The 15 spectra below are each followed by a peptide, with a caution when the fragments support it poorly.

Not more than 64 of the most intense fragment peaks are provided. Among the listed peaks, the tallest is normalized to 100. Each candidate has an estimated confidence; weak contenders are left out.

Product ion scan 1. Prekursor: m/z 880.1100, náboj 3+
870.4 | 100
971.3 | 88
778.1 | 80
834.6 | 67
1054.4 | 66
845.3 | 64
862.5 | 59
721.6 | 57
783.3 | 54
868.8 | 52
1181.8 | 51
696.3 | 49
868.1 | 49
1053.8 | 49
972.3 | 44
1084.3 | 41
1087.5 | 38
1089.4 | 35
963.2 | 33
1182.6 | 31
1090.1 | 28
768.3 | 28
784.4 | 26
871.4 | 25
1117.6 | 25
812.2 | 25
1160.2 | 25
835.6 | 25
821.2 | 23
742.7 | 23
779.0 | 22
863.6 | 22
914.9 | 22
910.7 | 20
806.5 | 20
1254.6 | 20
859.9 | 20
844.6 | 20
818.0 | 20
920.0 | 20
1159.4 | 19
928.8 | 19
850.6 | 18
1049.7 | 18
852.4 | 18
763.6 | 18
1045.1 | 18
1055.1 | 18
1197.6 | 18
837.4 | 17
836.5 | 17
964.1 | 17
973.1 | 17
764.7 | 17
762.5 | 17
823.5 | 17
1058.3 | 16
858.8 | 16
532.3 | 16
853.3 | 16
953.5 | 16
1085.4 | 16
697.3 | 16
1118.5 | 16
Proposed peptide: FEALAPYLVSHNVLITSSN[Deamidated]GSDFR, 0.90
Modified residues: deamidation on N19
Molecular formula: C119H180N30O38
Interpreted peaks: 532.3 b5+, 696.3 y6+, 697.3 y6+ isotope, 721.6 b13++, 778.1 b14++, 783.3 y7+, 784.4 y7+ isotope, 818.0 y15++, 834.6 b15++, 852.4 y8-H2O+, 870.4 y8+, 871.4 y8+ isotope, 928.8 b17++, 953.5 y9-H2O+, 971.3 y9+, 1054.4 y19++, 1058.3 b20++, 1084.3 y10+, 1085.4 y10+ isotope, 1089.4 y20++, 1159.4 b22++, 1181.8 y22++, 1197.6 y11+

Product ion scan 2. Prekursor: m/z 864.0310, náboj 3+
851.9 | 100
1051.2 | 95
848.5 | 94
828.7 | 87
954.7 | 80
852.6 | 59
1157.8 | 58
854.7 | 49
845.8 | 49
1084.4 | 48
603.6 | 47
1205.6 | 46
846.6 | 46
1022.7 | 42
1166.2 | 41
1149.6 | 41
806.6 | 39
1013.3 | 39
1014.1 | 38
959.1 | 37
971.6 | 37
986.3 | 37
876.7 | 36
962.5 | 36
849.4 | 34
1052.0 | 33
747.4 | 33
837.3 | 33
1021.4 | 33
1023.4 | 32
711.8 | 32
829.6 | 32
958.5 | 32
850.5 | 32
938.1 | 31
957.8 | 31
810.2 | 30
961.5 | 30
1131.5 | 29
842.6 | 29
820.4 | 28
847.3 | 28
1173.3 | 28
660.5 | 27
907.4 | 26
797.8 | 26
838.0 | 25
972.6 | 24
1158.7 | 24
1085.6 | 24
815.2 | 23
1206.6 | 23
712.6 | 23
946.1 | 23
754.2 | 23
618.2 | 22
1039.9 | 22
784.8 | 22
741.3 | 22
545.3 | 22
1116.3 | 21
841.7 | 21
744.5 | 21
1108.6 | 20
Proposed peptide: WSSYHDIMASYVQNSC[Carbamidomethyl]DGPTDR at M+1, 0.90
Modified residues: carbamidomethylation on C16
Molecular formula: C109H157N31O39S2
Interpreted peaks: 545.3 y5+, 660.5 y6+, 784.8 b13++, 820.4 y7+, 907.4 y8+ or y16++, 1021.4 y9+, 1131.5 y10-H2O+, 1149.6 y10+

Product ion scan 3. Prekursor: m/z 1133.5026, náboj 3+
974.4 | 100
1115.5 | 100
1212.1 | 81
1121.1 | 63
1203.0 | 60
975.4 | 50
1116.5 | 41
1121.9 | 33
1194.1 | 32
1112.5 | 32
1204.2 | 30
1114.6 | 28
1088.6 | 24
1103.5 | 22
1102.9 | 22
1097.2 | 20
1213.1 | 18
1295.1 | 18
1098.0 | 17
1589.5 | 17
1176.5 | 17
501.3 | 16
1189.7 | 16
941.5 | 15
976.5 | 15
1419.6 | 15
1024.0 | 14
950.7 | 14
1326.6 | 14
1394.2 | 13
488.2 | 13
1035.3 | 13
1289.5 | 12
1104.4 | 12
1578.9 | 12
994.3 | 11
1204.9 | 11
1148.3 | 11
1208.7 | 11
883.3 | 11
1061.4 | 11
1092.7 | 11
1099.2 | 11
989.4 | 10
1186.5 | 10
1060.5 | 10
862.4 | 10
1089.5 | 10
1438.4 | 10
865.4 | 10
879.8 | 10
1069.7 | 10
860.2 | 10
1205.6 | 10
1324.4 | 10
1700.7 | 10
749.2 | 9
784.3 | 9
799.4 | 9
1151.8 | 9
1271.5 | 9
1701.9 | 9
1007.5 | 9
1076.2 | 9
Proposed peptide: EGTYTEKHEVDTAQETGTSQTEPQNENTSGK at M+2, 0.35; alternatively EGTYTEKHEVDTAQETGTSQTEPQNEN[Deamidated]TSGK at M+1, 0.20; alternatively EGTYTEKHEVDTAQETGTSQTEPQN[Deamidated]ENTSGK at M+1, 0.15; alternatively EGTYTEKHEVDTAQETGTSQTEPQ[Deamidated]NENTSGK at M+1, 0.10
Interpreted peaks (first sequence): 749.2 y7+, 860.2 b15++ or y8-NH3+, 974.4 y9+, 975.4 y9+ isotope, 989.4 b18++, 1024.0 b19-H2O++, 1097.2 b20++, 1103.5 y10+, 1104.4 y10+ isotope, 1186.5 y11-H2O+, 1203.0 b22-H2O++, 1212.1 b22++, 1271.5 b11-H2O+, 1289.5 b11+, 1324.4 b24++, 1419.6 y13+, 1589.5 b14+, 1700.7 b15-H2O+

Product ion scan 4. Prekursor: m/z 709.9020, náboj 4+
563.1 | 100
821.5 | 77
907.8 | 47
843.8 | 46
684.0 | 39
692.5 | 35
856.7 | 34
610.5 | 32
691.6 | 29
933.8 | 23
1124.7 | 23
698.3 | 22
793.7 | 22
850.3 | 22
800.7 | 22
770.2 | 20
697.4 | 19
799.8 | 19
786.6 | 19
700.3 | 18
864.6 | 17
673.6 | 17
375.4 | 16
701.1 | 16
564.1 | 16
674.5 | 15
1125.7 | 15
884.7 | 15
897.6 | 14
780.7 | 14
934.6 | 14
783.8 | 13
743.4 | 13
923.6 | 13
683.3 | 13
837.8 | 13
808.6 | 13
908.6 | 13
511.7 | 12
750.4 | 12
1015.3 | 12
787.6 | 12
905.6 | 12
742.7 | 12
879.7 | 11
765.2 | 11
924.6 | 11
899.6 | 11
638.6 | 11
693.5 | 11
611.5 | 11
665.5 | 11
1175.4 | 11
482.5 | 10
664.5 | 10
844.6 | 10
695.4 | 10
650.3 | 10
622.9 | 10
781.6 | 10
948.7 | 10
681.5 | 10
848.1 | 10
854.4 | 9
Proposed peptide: VVAVIGAVVDVQFDDALPQILNALEVK at M+1, 0.80
Interpreted peaks: 375.4 y3+, 482.5 b5+, 563.1 y10++, 610.5 b7+, 611.5 b7+ isotope, 673.6 y6+, 681.5 a8+, 691.6 b8-H2O+, 770.2 y14++, 780.7 a9+, 786.6 y7+, 787.6 y7+ isotope, 808.6 b9+, 843.8 y15++, 856.7 b17++, 899.6 y8+, 907.8 y16++, 923.6 b10+, 1124.7 y10+, 1125.7 y10+ isotope

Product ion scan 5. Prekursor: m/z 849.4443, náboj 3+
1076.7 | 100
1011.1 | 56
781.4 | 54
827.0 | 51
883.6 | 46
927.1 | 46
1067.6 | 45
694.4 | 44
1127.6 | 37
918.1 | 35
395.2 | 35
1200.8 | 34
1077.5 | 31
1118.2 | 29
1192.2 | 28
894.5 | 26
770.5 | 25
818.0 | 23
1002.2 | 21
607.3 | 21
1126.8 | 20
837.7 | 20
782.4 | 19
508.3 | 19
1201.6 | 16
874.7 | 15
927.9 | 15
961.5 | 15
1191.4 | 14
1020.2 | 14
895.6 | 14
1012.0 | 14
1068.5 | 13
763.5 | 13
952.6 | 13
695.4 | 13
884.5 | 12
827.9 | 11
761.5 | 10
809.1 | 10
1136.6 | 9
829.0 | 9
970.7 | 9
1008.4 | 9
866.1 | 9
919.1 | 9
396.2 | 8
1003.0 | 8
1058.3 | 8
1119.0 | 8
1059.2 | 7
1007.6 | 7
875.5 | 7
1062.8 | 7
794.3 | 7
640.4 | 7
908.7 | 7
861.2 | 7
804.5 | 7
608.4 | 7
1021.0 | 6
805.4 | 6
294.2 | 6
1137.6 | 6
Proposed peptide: N[Deamidated]GNLHAGEIATMSLELLSSVLTFK, 0.80; alternatively NGN[Deamidated]LHAGEIATMSLELLSSVLTFK, 0.10
Interpreted peaks (first sequence): 294.2 y2+, 395.2 y3+, 396.2 y3+ isotope, 508.3 y4+, 607.3 y5+, 640.4 b13-H2O++, 694.4 y6+, 695.4 y6+ isotope, 761.5 b15-H2O++, 763.5 y7-H2O+, 770.5 b15++, 781.4 y7+, 782.4 y7+ isotope, 794.3 b8+, 818.0 b16-H2O++, 827.0 b16++, 883.6 b17++, 894.5 y8+, 895.6 y8+ isotope, 918.1 b18-H2O++, 927.1 b18++, 970.7 b19++, 1007.6 y9+, 1011.1 b20-H2O++, 1020.2 b20++, 1067.6 b21-H2O++, 1076.7 b21++, 1118.2 b22-H2O++, 1136.6 y10+, 1137.6 y10+ isotope, 1200.8 b23++

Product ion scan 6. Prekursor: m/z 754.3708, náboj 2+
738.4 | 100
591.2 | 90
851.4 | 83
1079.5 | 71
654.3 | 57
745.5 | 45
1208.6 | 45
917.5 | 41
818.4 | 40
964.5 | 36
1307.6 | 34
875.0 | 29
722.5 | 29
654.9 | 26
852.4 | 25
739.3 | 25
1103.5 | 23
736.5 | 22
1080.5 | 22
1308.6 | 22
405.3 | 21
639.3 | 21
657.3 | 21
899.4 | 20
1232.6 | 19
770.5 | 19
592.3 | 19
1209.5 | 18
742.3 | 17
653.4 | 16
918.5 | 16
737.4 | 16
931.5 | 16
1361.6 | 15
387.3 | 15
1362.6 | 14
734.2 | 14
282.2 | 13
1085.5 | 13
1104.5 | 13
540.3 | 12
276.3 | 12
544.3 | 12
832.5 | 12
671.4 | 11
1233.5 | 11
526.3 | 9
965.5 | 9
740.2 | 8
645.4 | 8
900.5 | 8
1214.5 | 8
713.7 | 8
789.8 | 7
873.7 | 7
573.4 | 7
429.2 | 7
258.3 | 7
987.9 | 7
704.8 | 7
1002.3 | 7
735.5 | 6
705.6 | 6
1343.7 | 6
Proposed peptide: no confident match

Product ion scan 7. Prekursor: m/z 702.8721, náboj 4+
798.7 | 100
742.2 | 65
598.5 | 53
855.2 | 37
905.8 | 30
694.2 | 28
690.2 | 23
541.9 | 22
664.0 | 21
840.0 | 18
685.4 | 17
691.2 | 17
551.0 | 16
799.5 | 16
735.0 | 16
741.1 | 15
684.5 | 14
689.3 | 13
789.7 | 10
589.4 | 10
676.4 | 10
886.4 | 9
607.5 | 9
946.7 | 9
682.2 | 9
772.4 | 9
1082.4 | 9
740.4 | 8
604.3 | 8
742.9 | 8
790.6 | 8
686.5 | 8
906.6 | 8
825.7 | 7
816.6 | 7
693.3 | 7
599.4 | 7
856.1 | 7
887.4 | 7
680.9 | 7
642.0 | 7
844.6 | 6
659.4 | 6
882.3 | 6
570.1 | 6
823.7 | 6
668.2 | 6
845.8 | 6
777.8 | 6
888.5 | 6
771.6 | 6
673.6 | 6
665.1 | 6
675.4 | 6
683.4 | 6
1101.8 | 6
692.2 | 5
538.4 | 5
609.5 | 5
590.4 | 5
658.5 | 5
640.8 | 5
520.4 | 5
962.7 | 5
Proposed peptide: C[Carbamidomethyl]LSVEPEALTLISEQAMIDVAHLLR, 0.99
Modified residues: carbamidomethylation on C1
Molecular formula: C122H206N32O39S2
Interpreted peaks: 520.4 y4-H2O+, 538.4 y4+, 589.4 b5+, 604.3 y16+++, 664.0 b12++, 742.2 y13++, 772.4 b14++, 798.7 y14++, 855.2 y15++, 886.4 b8+, 887.4 b8+ isotope, 905.8 y16++, 1082.4 b10-H2O+

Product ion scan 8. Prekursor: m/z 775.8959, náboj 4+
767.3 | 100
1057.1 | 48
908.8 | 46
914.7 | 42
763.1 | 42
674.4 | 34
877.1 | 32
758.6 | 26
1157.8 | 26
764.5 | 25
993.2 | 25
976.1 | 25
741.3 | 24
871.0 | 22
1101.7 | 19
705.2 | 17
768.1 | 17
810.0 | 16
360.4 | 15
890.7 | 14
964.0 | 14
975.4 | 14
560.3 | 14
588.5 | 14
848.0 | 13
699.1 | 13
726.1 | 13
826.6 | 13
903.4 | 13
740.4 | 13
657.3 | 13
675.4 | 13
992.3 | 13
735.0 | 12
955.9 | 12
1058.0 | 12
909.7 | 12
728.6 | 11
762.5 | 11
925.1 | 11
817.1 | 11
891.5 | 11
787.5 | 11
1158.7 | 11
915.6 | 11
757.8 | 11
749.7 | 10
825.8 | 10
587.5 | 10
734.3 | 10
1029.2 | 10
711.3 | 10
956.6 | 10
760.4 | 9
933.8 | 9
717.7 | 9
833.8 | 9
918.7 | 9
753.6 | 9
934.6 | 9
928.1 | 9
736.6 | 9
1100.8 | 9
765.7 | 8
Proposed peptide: QKVEALEAFTGFETN[Deamidated]NKYEILNSLGQR, 0.70; alternatively QKVEALEAFTGFETNN[Deamidated]KYEILNSLGQR, 0.15; alternatively Q[Deamidated]KVEALEAFTGFETNNKYEILNSLGQR, 0.05
Interpreted peaks (first sequence): 560.3 y5+, 657.3 y6-NH3+, 674.4 y6+, 675.4 y6+ isotope, 726.1 b13++, 787.5 y7+, 877.1 b23+++, 890.7 y15++ or b16++, 914.7 b24+++, 964.0 y16++, 1157.8 b20++

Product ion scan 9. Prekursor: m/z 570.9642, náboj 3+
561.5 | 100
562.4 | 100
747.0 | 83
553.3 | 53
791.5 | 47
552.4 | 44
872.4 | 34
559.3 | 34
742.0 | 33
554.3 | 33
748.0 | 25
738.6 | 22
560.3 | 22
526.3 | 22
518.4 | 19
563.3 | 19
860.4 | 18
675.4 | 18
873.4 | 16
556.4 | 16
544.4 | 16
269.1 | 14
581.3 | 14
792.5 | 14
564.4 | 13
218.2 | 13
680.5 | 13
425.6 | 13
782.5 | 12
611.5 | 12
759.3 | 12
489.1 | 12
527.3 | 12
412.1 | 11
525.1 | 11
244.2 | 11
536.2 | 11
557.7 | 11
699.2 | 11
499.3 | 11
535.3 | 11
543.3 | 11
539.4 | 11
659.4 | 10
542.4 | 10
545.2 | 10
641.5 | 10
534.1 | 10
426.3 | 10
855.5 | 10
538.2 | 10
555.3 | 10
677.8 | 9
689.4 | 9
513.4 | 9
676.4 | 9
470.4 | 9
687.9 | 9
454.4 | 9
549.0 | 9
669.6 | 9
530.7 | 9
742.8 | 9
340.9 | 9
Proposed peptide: KVSEHVGLGQDAGVDAK at M+1, 0.99
Modified residues: none
Molecular formula: C72H120N22O26
Interpreted peaks: 218.2 y2+, 340.9 b6++, 454.4 b9++, 489.1 y5+ or y15-H2O+++, 518.4 b10++, 581.3 b5+, 611.5 b12++, 675.4 y7+, 676.4 y7+ isotope, 689.4 b14++ or y14-H2O++, 742.0 y15++, 747.0 b15++, 782.5 b16++ or y16-H2O++, 791.5 y16++, 860.4 y9+

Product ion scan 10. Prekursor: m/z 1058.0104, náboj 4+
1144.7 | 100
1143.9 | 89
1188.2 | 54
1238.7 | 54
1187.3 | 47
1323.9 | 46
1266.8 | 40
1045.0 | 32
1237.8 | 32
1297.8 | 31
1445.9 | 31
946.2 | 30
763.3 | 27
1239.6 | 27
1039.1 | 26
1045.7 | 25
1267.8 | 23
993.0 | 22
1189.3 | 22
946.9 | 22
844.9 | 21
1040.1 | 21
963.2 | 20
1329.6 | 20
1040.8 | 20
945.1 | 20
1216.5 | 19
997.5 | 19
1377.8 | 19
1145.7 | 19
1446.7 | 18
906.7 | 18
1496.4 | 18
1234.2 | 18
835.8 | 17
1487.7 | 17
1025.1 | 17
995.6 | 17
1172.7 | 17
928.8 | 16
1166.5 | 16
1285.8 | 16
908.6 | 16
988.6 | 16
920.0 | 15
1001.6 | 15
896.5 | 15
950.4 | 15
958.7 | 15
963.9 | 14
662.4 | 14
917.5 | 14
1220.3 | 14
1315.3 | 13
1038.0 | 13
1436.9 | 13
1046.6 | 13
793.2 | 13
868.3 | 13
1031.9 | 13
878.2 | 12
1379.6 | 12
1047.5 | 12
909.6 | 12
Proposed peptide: LLLENNADKNLTDENGTSPLWVAC[Carbamidomethyl]QN[Deamidated]GHC[Carbamidomethyl]EAVQYLLK, 0.70; alternatively LLLENNADKNLTDENGTSPLWVAC[Carbamidomethyl]Q[Deamidated]NGHC[Carbamidomethyl]EAVQYLLK, 0.05; alternatively LLLENNADKNLTDEN[Deamidated]GTSPLWVAC[Carbamidomethyl]QNGHC[Carbamidomethyl]EAVQYLLK, 0.05
Organism: Magallana gigas
Interpreted peaks (first sequence): 763.3 y6+, 844.9 y22+++, 896.5 y15++, 946.2 y16++, 1039.1 y17++, 1143.9 y19++, 1187.3 y20++, 1237.8 y21++, 1266.8 y22++, 1323.9 y23++ or b35+++, 1445.9 y25++, 1496.4 y26++

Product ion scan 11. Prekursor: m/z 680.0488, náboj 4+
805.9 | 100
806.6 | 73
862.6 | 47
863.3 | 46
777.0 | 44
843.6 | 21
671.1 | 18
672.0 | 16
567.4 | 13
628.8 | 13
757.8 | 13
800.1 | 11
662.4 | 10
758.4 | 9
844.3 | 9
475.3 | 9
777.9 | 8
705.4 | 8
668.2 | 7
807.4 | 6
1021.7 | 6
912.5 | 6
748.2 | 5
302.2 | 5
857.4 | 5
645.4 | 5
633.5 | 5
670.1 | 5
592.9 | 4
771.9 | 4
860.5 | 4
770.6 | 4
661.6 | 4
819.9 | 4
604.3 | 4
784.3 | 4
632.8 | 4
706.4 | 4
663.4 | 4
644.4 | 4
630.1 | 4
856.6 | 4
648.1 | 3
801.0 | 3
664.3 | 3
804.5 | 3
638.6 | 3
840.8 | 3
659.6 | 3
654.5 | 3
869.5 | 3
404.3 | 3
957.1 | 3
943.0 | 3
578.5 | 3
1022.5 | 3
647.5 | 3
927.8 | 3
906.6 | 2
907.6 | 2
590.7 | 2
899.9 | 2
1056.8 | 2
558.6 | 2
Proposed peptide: MGISGPEGHEM[Oxidation]C[Carbamidomethyl]RPEEVEAEATQR at M+1, 0.90; alternatively M[Oxidation]GISGPEGHEMC[Carbamidomethyl]RPEEVEAEATQR at M+1, 0.10
Modified residues: oxidation on M11 and carbamidomethylation on C12
Molecular formula: C108H174N34O42S3
Interpreted peaks (first sequence): 302.2 b3+, 404.3 y3+, 475.3 y4+, 604.3 y5+, 757.8 y19+++, 777.0 y20+++, 804.5 y7+, 862.6 y23+++, 957.1 b17++

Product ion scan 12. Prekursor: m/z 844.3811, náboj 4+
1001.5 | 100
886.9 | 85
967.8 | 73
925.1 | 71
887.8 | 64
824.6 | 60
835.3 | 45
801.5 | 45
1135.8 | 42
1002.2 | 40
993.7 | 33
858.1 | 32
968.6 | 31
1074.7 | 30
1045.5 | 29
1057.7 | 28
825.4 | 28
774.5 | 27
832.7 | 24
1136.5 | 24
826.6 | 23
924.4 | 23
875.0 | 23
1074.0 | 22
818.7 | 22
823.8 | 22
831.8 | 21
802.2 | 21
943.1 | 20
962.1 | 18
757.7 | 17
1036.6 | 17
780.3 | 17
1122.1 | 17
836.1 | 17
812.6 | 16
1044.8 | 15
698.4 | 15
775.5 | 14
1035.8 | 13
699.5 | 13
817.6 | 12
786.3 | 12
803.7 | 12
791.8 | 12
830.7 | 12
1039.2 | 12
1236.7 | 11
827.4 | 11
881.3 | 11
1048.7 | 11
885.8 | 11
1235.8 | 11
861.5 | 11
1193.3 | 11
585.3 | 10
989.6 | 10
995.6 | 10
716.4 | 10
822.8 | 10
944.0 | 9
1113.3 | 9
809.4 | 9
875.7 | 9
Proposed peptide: GPSMTELSTPNTSPN[Deamidated]HQVYHC[Carbamidomethyl]NFPTAIC[Carbamidomethyl]GR, 0.25; alternatively GPSMTELSTPNTSPNHQVYHC[Carbamidomethyl]N[Deamidated]FPTAIC[Carbamidomethyl]GR, 0.15; alternatively GPSMTELSTPNTSPNHQ[Deamidated]VYHC[Carbamidomethyl]NFPTAIC[Carbamidomethyl]GR, 0.10; alternatively GPSMTELSTPN[Deamidated]TSPNHQVYHC[Carbamidomethyl]NFPTAIC[Carbamidomethyl]GR, 0.05
Interpreted peaks (first sequence): 698.4 b7-H2O+, 716.4 b7+, 774.5 y7+, 775.5 y7+ isotope, 824.6 y21+++, 858.1 y22+++, 925.1 y24+++, 967.8 y25+++, 1001.5 b10+, 1036.6 y17++

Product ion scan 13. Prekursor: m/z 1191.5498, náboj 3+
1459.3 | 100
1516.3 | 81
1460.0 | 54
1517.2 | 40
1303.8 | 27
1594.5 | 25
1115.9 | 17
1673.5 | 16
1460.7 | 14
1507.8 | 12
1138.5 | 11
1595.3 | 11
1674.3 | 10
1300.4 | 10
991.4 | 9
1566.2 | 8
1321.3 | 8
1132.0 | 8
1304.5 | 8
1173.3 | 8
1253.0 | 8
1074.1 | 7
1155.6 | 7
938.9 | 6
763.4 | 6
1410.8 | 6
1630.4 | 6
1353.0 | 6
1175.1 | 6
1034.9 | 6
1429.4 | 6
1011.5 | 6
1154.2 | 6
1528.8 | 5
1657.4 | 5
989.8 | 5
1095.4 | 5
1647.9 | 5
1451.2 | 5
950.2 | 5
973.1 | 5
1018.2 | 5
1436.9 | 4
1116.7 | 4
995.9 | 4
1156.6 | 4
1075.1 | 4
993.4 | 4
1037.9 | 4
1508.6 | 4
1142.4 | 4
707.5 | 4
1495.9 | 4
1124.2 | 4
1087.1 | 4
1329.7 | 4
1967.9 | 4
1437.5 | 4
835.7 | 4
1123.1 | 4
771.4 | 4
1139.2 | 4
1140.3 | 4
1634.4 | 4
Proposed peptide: LLSAGVN[Deamidated]PDVTNEDGLTALHQC[Carbamidomethyl]C[Carbamidomethyl]IDDNEEMLK, 0.65; alternatively LLSAGVNPDVTNEDGLTALHQC[Carbamidomethyl]C[Carbamidomethyl]IDDNEEMLK at M+1, 0.25
Interpreted peaks (first sequence): 763.4 y6+, 993.4 y8+, 1253.0 y21++, 1303.8 y22++, 1353.0 y23++, 1410.8 y24++, 1459.3 y25++, 1507.8 y26-H2O++, 1516.3 y26++, 1566.2 y27++, 1594.5 y28++, 1630.4 y29++, 1657.4 b30++, 1673.5 y30++ or y13-H2O+

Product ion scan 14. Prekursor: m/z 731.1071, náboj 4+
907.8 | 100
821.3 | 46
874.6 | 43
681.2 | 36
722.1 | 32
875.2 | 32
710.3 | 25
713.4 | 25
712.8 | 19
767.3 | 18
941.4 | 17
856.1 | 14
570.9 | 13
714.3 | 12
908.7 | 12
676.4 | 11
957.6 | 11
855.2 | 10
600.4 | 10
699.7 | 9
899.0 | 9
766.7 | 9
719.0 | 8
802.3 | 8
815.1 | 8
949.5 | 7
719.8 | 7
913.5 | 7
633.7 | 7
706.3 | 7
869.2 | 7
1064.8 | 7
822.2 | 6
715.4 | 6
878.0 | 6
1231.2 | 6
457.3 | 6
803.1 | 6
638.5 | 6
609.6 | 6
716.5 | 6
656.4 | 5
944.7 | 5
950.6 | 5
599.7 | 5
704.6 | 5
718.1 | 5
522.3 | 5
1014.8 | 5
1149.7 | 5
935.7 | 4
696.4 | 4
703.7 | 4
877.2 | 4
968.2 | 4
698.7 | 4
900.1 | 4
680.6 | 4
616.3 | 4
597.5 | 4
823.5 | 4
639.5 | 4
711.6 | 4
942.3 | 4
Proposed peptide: VTVC[Carbamidomethyl]YGLTETSPVTHQSFPTDPAEKR at M+1, 0.85; alternatively VTVC[Carbamidomethyl]YGLTETSPVTHQ[Deamidated]SFPTDPAEKR, 0.05
Modified residues: carbamidomethylation on C4
Molecular formula: C127H198N34O43S
Interpreted peaks (first sequence): 570.9 y15+++, 600.4 y5+, 676.4 y18+++, 710.3 y19+++, 821.3 y22+++, 855.2 y15++, 874.6 y23+++, 899.0 y16++, 907.8 y24+++, 913.5 y8+, 941.4 y25+++, 949.5 y17++, 1149.7 y21++, 1231.2 y22++

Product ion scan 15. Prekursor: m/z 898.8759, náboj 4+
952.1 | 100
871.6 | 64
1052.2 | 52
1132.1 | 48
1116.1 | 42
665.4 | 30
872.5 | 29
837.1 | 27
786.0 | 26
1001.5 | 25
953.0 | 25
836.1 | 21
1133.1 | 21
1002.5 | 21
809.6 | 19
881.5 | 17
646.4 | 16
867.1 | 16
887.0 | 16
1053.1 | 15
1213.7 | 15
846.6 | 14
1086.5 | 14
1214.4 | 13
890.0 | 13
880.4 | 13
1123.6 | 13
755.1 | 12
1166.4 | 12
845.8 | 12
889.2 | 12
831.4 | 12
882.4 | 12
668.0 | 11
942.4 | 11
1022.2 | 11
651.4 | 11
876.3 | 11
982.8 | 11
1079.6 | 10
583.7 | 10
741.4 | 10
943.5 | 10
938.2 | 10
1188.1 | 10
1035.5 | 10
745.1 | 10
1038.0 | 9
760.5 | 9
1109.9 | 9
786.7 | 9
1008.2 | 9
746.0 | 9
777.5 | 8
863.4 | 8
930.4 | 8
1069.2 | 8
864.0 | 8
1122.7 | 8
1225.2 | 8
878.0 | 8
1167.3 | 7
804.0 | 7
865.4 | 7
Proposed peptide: FVYGHDGMQMYC[Carbamidomethyl]TVC[Carbamidomethyl]ATGMYDKESNPEC[Carbamidomethyl]IK at M+1, 0.90
Modified residues: carbamidomethylation on C12, carbamidomethylation on C15 and carbamidomethylation on C28
Molecular formula: C152H227N39O50S6
Interpreted peaks: 583.7 b10++, 646.4 y5+, 665.4 b11++, 760.5 y6+, 871.6 y15++, 952.1 y16++, 1001.5 y17++, 1035.5 b9+, 1052.2 y18++, 1086.5 y9-H2O+, 1116.1 y28+++, 1132.1 y19++, 1166.4 b10+, 1167.3 b10+ isotope, 1213.7 y20++

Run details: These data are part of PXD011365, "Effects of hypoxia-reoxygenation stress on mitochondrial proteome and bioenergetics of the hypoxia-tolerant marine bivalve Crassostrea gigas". The sample derives from Magallana gigas. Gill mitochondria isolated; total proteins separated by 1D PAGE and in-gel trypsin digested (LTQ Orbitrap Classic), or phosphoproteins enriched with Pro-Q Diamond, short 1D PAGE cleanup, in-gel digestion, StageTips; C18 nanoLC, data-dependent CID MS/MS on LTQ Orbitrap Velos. Sample conditions: material: gill mitochondria; extract: phosphoprotein-enriched mitochondrial proteins. Proteolysis: trypsin. Fragment tolerance: 0.5 m/z.